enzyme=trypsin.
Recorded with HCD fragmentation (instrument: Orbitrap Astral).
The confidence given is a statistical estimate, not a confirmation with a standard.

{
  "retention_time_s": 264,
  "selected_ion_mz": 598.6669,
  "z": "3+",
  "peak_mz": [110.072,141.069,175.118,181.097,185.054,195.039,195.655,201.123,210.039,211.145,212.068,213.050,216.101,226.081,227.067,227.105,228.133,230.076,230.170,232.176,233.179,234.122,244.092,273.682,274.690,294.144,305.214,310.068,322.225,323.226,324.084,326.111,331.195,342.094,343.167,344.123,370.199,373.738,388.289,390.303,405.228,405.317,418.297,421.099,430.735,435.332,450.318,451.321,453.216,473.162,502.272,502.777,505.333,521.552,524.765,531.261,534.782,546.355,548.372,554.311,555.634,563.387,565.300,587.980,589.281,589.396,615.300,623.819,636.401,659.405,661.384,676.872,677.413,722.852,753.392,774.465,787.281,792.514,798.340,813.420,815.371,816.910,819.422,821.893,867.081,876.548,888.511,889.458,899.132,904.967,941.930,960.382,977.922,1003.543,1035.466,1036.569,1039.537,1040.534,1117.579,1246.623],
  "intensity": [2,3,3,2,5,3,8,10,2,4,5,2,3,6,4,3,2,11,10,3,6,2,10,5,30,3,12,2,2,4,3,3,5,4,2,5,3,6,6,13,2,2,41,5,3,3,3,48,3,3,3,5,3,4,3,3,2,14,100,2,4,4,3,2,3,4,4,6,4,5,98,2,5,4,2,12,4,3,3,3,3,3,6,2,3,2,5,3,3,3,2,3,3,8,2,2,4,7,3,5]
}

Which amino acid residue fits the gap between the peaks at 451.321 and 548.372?
The observed gap, 97.051, agrees with the residue mass of proline (P), 97.053.

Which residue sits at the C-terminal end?
Lysine (K)

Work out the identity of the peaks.
451.321 y1, 548.372 y2, 274.690 y2 2+, 677.413 y3, 418.297 b1, 546.355 b2, 661.384 b3, 774.465 b4, 888.511 b5, 1003.543 b6, 1117.579 b7, 1246.623 b8, 659.405 y3-H2O, 889.458 y5-NH3, 390.303 a1, 227.105 int. EP, 228.133 int. IN, 230.076 int. ND, 244.092 int. QD, 473.162 int. NDNE, 305.214 whole tag

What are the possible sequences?
1) [+304.2071]-IQDINDNEPK[+304.2071] 0.99